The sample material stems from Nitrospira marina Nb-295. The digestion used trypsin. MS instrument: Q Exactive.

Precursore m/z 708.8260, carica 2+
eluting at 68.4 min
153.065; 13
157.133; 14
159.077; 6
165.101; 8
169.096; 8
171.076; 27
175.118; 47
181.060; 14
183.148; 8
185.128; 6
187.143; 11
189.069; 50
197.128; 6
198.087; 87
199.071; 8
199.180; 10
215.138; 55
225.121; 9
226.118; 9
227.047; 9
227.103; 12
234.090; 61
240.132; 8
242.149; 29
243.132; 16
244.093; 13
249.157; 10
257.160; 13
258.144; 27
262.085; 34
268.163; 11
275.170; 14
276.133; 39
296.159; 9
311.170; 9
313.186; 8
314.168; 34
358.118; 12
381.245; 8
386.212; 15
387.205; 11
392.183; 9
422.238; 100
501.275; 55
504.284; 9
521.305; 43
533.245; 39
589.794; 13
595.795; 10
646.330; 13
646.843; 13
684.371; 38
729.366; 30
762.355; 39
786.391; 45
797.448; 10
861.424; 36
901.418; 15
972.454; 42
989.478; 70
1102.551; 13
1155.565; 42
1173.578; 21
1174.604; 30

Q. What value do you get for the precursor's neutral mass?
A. 1415.637 Da, i.e. (m/z − 1.00728) × 2.

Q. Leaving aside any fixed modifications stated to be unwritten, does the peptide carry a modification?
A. Yes, it carries carbamidomethylation on C1.

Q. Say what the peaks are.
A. 275.170: y2, 422.238: y3, 521.305: y4, 684.371: y5, 797.448: y6, 1155.565: y9, 262.085: b2, 257.160: y2-18, 258.144: y2-17, 504.284: y4-17, 358.118: b3-18, 234.090: a2, 392.183: DLY internal

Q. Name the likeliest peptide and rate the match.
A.
* C(+57.02)TNEDLYVFQK (prob. 99%)